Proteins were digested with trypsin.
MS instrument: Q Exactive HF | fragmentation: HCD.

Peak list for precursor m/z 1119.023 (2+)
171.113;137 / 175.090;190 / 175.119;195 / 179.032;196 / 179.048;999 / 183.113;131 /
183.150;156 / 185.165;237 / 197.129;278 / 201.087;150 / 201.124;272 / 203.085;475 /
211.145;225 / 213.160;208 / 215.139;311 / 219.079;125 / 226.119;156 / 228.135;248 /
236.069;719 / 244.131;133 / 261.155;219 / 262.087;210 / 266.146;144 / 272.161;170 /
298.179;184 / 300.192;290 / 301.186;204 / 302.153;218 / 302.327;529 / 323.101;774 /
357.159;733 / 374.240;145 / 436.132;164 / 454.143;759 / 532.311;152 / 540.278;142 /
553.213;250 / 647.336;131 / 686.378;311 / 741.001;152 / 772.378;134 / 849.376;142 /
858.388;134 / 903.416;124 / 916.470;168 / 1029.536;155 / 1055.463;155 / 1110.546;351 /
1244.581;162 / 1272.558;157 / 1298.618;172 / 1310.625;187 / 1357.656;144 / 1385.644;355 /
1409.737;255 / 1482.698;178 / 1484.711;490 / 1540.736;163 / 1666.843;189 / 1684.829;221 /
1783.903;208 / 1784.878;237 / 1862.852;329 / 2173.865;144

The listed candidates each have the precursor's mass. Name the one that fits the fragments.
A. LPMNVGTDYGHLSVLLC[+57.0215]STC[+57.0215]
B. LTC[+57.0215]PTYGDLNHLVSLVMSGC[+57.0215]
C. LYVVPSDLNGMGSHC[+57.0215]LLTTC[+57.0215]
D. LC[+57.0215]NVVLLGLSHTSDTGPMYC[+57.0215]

Best fit: B
Matched b and y ion counts: 5 for A, 12 for B, 1 for C and 1 for D.

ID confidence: confident
Matched peaks:
m/z 179.05: y1
m/z 183.11: int. SL-18
m/z 185.17: int. LV-28
m/z 197.13: b2-18
m/z 201.12: int. SL
m/z 213.16: int. LV
m/z 215.14: b2
m/z 219.08: int. MS
m/z 228.14: int. LN
m/z 236.07: y2
m/z 262.09: int. TC[+57.0215]
m/z 300.19: int. LVS
m/z 323.10: y3
m/z 357.16: b3-18
m/z 436.13: y4-18
m/z 454.14: y4
m/z 553.21: y5
m/z 1272.56: b11
m/z 1357.66: a12
m/z 1385.64: b12
m/z 1484.71: b13
m/z 1666.84: b15-18
m/z 1684.83: b15
m/z 1783.90: b16
m/z 1862.85: y17